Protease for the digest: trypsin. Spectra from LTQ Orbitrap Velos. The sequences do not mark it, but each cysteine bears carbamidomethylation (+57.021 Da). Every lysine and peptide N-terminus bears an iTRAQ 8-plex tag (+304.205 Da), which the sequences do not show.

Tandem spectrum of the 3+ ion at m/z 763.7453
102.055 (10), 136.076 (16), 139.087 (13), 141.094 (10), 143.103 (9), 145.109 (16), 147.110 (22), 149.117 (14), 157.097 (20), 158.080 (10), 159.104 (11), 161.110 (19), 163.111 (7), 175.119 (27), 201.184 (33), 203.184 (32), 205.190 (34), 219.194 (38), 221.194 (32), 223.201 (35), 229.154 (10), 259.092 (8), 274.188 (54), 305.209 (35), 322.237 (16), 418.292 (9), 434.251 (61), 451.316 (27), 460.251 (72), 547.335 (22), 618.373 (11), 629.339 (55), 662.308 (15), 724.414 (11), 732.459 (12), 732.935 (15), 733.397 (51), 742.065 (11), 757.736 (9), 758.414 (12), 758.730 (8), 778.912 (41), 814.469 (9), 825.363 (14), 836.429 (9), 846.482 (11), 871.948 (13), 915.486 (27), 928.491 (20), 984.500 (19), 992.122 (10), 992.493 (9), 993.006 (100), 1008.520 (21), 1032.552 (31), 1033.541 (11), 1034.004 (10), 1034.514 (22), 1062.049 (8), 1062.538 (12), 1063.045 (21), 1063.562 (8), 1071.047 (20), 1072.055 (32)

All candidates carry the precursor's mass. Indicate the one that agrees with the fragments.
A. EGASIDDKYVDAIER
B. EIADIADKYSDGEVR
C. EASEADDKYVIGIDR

Final answer: B, EIADIADKYSDGEVR. b and y ions that find a matching peak: 4 for A, 20 for B and 5 for C.

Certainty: 0.99
Identified fragments: imm(E) = 102.055 | imm(Y) = 136.076 | y1+ = 175.119 | y2+ = 274.188 | tag ion = 305.209 | b1+ = 434.251 | y4+ = 460.251 | b2+ = 547.335 | b3+ = 618.373 | y8++ = 629.339 | y6+ = 662.308 | b8-NH3++ = 724.414 | int(IADK) = 732.459 | b8++ = 732.935 | b4+ = 733.397 | prec-H2O+++ = 757.736 | y11++ = 778.912 | b9++ = 814.469 | y7+ = 825.363 | y12++ = 836.429 | b5+ = 846.482 | y13++ = 871.948 | b11++ = 915.486 | y14++ = 928.491 | b13++ = 1008.520 | b7+ = 1032.552